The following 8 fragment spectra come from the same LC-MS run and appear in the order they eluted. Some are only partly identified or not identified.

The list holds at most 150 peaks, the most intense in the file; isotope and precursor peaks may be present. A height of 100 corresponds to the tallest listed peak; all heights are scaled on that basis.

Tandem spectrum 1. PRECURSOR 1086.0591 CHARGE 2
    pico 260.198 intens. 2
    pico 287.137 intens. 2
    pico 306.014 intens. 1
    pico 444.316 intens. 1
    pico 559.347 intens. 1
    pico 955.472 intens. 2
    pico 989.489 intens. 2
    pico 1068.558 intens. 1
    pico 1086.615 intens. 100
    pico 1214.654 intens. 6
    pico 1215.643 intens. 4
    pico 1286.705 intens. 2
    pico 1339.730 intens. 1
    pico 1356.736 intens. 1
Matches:
1. AVSAQAESAAAPKPMSDDAILK | 0.90
Theoretical neutral mass: 2170.0940 Da; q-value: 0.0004; Neutral mass: 2170.104 Da
Interpreted peaks:
y11	1214.65
y9	989.49
y2	260.20
internal-SAQ	287.14
y13	1356.74
y4	444.32
y5	559.35

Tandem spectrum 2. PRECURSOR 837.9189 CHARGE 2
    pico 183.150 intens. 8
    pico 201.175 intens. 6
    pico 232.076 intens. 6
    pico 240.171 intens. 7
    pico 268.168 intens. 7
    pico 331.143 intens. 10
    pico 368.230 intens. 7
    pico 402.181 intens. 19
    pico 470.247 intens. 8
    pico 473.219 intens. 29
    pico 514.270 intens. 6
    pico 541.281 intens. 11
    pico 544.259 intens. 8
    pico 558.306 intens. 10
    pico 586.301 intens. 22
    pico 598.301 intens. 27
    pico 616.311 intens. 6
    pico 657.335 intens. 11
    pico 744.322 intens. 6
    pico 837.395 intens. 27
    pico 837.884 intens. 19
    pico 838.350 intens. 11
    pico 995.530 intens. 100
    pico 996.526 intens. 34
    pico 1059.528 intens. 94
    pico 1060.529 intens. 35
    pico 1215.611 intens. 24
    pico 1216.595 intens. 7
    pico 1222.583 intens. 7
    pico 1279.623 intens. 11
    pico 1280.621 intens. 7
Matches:
1. GAGPIGYPGAAEVVNM[Oxidation]R | 0.60
Neutral mass: 1673.823 Da
Interpreted peaks:
y10-CH4SO	995.53
y10	1059.53
y10 M+1	1060.53
y10-CH4SO M+1	996.53
y9-NH3²⁺	473.22
b7-H2O	598.30
y12-CH4SO	1215.61
y12	1279.62
y11	1222.58
y12 M+1	1280.62
internal-GPI	268.17
b7	616.31

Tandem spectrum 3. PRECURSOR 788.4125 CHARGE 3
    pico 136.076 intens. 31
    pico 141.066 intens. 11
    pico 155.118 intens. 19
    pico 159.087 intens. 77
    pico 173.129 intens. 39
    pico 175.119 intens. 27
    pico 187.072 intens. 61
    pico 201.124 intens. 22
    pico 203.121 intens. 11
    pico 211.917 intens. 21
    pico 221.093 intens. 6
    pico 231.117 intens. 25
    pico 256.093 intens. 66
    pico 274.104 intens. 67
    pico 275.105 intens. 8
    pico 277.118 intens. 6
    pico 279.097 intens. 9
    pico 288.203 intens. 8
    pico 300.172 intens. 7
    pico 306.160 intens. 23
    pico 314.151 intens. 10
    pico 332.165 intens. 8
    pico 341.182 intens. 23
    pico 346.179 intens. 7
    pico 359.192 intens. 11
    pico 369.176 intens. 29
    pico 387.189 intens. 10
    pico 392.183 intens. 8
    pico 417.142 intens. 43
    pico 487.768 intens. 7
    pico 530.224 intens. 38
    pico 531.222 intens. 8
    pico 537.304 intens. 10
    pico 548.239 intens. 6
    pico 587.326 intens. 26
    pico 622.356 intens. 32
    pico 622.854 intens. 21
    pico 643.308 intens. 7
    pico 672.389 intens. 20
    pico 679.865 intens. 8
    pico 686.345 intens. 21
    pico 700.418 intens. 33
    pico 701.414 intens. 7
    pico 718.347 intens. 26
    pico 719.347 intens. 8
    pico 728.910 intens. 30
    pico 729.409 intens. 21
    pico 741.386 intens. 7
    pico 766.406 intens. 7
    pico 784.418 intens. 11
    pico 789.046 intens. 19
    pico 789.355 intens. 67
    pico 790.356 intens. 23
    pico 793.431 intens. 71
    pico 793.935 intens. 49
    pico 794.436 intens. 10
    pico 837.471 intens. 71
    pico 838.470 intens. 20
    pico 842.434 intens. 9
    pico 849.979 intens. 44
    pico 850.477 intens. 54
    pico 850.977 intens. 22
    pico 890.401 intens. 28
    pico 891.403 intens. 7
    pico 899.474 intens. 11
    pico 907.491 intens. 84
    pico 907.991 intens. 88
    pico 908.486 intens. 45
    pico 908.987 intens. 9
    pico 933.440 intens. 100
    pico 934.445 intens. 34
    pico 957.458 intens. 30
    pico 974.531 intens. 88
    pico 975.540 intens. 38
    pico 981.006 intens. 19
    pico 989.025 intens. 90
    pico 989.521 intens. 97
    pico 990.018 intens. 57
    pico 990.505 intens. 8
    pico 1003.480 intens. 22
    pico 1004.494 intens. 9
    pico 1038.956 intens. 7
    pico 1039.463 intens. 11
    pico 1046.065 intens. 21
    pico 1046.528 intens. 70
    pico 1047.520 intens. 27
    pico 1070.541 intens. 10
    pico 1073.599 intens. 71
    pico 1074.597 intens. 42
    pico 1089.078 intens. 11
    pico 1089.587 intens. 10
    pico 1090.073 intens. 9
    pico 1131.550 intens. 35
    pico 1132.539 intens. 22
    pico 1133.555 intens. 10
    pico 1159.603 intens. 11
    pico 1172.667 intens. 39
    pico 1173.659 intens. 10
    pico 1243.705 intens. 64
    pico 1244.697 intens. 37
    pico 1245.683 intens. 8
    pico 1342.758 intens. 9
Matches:
1. GESLYDIENVAVVHHLNNALR | 0.99
Theoretical neutral mass: 2362.2030 Da; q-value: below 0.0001; Neutral mass: 2362.216 Da
Interpreted peaks:
y17²⁺ M+1	989.52
y17²⁺	989.03
y8	974.53
y16²⁺ M+1	907.99
y16²⁺	907.49
y9	1073.60
y7	837.47
y14²⁺	793.43
b3	274.10
b3-H2O	256.09
y11	1243.71
b2	187.07
y17²⁺ M+2	990.02
y15²⁺ M+1	850.48
y14²⁺ M+1	793.94
y16²⁺ M+2	908.49
y15²⁺	849.98
y9 M+1	1074.60
internal-SL-CO	173.13
y10	1172.67
y8 M+1	975.54
y6	700.42
y11²⁺	622.36
imm Y	136.08
y13²⁺	728.91
b4-H2O	369.18
y1	175.12
y5	587.33
y15²⁺ M+2	850.98
internal-SL	201.12
y13²⁺ M+1	729.41
y11²⁺ M+1	622.85
y7 M+1	838.47
a4	359.19
y19²⁺	1089.08
y14²⁺ M+2	794.44
y19²⁺ M+1	1089.59
y9²⁺	537.30
b4	387.19
internal-YD	279.10
y16²⁺ M+3	908.99
y2	288.20
internal-LYD	392.18
b3 M+1	275.11
y8²⁺	487.77

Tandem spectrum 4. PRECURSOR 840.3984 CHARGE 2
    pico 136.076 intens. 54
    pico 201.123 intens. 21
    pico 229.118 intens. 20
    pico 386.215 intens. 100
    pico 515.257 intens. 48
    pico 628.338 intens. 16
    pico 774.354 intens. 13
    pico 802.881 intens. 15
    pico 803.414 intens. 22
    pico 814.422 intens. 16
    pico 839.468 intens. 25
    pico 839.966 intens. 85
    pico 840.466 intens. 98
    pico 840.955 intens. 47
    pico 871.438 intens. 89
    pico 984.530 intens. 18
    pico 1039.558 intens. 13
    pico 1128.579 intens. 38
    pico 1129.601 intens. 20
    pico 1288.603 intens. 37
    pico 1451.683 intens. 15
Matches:
1. DIYC[Carbamidomethyl]GSLGWIEPGGR | 0.99
Theoretical neutral mass: 1678.7773 Da; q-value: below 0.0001; Neutral mass: 1678.782 Da
Interpreted peaks:
y4	386.22
y8	871.44
imm Y	136.08
y5	515.26
y11	1128.58
y12	1288.60
a2	201.12
b2	229.12
y9	984.53
y6	628.34
y7	814.42
y13	1451.68
y14-NH3²⁺	774.35

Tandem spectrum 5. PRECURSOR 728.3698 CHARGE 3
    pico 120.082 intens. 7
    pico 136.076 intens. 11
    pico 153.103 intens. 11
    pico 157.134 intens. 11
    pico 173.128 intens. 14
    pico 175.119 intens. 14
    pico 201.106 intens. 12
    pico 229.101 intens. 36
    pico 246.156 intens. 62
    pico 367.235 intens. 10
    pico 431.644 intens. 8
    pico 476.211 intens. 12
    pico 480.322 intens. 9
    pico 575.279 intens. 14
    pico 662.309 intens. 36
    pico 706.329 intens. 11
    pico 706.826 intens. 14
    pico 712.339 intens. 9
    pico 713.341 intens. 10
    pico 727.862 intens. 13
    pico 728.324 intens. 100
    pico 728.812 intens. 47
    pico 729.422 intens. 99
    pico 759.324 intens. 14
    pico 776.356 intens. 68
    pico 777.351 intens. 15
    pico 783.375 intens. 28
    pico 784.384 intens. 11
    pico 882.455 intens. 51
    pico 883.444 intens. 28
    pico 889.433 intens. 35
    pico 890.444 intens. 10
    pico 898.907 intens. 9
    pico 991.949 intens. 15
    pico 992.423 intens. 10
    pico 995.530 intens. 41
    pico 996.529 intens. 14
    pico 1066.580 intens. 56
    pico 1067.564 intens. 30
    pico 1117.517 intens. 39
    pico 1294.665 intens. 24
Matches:
1. ALDFGAHAVIAPMINSVDDAR | 0.99
Theoretical neutral mass: 2182.0841 Da; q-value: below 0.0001; Neutral mass: 2182.088 Da
Interpreted peaks:
y7	776.36
y2	246.16
b11	1066.58
b9	882.46
b10	995.53
y10	1117.52
y6	662.31
internal-PM	229.10
y8	889.43
b8	783.38
b13	1294.67
b6	575.28
y7-NH3	759.32
y1	175.12
b10 M+1	996.53
internal-PM-CO	201.11
y4	476.21
a2	157.13
b8 M+1	784.38
b7	712.34
imm F	120.08

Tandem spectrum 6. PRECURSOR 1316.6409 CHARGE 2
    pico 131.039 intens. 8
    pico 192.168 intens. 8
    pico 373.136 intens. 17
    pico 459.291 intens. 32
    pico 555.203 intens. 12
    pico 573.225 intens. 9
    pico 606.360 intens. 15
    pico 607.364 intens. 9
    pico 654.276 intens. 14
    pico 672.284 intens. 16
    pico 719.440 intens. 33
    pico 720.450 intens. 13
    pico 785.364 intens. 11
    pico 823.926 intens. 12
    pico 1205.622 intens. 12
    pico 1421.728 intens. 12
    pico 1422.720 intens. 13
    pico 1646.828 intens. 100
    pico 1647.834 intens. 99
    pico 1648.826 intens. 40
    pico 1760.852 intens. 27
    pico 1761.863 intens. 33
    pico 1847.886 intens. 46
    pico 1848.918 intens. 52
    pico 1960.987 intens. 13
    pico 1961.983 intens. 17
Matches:
1. AEAGEDVLSNPQSEEEEVLFAQIK | 0.90
Theoretical neutral mass: 2631.2552 Da; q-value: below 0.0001; Neutral mass: 2631.267 Da
Interpreted peaks:
y14	1646.83
y14 M+1	1647.83
y16	1847.89
y14 M+2	1648.83
y6	719.44
y15 M+1	1761.86
y4	459.29
y15	1760.85
internal-AGED	373.14
y17 M+1	1961.98
b7	672.28
y5	606.36
b7-H2O	654.28
y17	1960.99
y12 M+1	1422.72
y12	1421.73
b6-H2O	555.20
y10	1205.62
y14²⁺	823.93
b8	785.36
b6	573.23
y5 M+1	607.36

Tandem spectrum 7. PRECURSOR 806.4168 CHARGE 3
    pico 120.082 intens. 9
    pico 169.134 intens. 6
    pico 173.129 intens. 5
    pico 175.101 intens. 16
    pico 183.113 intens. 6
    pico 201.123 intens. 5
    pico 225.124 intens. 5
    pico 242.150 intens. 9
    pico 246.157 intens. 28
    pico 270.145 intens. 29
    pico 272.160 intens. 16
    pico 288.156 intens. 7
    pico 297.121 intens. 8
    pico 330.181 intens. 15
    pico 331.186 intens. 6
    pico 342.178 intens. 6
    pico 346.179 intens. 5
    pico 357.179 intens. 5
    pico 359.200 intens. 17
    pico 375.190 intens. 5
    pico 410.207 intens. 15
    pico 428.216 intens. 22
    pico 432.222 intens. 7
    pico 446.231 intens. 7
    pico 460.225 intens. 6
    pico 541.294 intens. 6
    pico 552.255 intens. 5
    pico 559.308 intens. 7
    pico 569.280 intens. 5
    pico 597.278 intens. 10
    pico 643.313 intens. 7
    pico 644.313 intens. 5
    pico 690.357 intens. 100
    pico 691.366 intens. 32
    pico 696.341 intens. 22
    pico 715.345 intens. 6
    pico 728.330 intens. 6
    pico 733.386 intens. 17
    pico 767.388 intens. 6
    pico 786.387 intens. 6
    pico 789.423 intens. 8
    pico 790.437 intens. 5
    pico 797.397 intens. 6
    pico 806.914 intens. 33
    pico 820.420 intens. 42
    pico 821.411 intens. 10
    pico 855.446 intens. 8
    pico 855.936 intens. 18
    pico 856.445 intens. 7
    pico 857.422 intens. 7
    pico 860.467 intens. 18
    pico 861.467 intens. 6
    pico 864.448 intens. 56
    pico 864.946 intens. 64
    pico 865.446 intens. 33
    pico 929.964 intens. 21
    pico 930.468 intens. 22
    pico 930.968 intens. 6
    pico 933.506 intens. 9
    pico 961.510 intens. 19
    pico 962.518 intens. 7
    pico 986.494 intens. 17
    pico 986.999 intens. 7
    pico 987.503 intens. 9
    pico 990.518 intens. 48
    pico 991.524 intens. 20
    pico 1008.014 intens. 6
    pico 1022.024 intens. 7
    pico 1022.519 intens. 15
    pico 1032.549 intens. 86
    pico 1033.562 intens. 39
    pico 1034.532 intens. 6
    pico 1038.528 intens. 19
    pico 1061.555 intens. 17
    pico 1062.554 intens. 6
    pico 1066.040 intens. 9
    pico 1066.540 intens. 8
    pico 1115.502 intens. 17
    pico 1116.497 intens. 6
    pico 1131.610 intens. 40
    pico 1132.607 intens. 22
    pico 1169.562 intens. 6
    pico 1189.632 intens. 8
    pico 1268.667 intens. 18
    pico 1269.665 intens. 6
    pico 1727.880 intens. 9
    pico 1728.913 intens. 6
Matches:
1. SSLSALMPTFNHVATAVPSFPSR | 0.98
Theoretical neutral mass: 2416.2209 Da; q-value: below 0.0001; Neutral mass: 2416.229 Da
Interpreted peaks:
b7	690.36
y10	1032.55
b17²⁺ M+1	864.95
b17²⁺	864.45
y11	1131.61
y10 M+1	1033.56
b17²⁺ M+2	865.45
b7 M+1	691.37
b3-H2O	270.15
y17²⁺ M+1	930.47
b5-H2O	428.22
y11 M+1	1132.61
y17²⁺	929.96
y9	961.51
y8	860.47
b17-NH3²⁺	855.94
y12	1268.67
y18²⁺	986.49
y3	359.20
internal-LSA	272.16
y19²⁺ M+1	1022.52
internal-PTFNH	597.28
b17	1727.88
y18²⁺ M+2	987.50
imm F	120.08
b17-H2O²⁺	855.45
y7	789.42
y18²⁺ M+1	987.00
b6	559.31
y19²⁺	1022.02
b17-NH3²⁺ M+1	856.45
b3	288.16
y9 M+1	962.52
b5	446.23
y17²⁺ M+2	930.97
y12 M+1	1269.67
internal-SL-H2O	183.11
y3-NH3	342.18
y8 M+1	861.47
b6-H2O	541.29
b4-H2O	357.18
b4	375.19
internal-PTF	346.18
internal-SL	201.12
internal-SL-CO	173.13

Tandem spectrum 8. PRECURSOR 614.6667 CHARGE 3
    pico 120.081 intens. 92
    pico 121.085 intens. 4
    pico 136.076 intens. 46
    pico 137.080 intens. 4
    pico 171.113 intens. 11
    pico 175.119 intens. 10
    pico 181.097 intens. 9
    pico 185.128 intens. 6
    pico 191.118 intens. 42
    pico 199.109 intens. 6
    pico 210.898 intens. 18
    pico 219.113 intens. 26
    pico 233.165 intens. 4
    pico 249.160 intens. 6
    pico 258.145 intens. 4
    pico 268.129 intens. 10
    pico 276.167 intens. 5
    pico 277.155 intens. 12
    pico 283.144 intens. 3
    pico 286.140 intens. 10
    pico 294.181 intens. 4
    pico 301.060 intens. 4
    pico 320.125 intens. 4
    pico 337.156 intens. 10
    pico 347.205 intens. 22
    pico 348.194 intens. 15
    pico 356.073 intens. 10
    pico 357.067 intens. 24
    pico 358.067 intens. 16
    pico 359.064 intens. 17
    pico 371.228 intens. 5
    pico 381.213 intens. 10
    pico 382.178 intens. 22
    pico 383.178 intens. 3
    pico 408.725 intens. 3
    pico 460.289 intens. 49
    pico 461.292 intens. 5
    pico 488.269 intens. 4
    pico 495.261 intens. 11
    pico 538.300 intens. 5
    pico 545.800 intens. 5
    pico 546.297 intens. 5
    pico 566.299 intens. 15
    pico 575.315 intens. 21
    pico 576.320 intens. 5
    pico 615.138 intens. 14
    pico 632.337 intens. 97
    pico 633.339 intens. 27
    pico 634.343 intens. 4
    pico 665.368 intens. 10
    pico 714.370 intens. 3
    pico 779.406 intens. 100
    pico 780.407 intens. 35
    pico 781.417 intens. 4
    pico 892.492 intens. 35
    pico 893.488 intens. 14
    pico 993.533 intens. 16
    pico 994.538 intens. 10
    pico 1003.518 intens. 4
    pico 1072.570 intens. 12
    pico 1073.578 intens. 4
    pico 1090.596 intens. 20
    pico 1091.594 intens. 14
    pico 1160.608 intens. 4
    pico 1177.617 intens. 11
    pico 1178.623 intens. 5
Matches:
1. AFYLAVSPTLFGDIATR | 0.99
Theoretical neutral mass: 1840.9723 Da; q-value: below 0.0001; Neutral mass: 1840.978 Da
Interpreted peaks:
y7	779.41
y6	632.34
imm F	120.08
y4	460.29
imm Y	136.08
a2	191.12
y7 M+1	780.41
y8	892.49
y6 M+1	633.34
b2	219.11
y3	347.21
b3	382.18
y5	575.32
y10	1090.60
y9	993.53
b5	566.30
internal-YLA	348.19
y8 M+1	893.49
y10 M+1	1091.59
internal-YL	277.16
b4	495.26
y11	1177.62
internal-AV	171.11
y9 M+1	994.54
b6	665.37
internal-SPT-H2O	268.13
y1	175.12
internal-SPT	286.14
internal-PT-H2O	181.10
internal-LA	185.13
internal-YL-CO	249.16
internal-PT	199.11
y4 M+1	461.29
internal-LAVS	371.23
y10²⁺ M+1	546.30
y11 M+1	1178.62
y5 M+1	576.32
y10²⁺	545.80
a5	538.30
y2	276.17
imm F M+1	121.09
y6 M+2	634.34
imm Y M+1	137.08
internal-FGD	320.13
y11-NH3	1160.61
y7 M+2	781.42
y9-H2O²⁺	488.27
internal-AVS	258.15
b3 M+1	383.18

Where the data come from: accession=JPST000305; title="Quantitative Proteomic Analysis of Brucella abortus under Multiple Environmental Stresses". The sample was obtained from Brucella abortus. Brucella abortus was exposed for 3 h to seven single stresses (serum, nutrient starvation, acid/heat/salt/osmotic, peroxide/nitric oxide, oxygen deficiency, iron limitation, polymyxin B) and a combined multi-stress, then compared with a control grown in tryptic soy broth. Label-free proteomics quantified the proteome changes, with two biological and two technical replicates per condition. Sample details: strain: 104-M; material: cells. The digesting enzyme was trypsin. Acquisition was done on Q Exactive.